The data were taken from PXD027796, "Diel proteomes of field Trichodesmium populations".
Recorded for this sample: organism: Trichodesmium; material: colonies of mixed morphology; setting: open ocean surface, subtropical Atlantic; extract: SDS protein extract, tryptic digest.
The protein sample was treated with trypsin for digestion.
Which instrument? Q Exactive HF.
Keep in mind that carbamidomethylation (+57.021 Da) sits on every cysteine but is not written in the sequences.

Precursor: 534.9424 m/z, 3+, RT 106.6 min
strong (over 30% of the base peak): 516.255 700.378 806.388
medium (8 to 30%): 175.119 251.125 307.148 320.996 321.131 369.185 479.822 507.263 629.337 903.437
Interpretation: RPDFIAPGGNAFGQR - 99%
Elemental formula: C71H107N23O20 | Error: -0.6 ppm | Explained intensity: 77% | Cleavages seen: 7 of 14 | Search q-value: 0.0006 | Order taken from the database: R1-D3, G8-A11, F12-Q14
Fragment ions: 175.119 (y1), 507.263 (y4), 806.388 (y8), 903.437 (y9), 369.185 (b3), 516.255 (b4), 629.337 (b5), 700.378 (b6)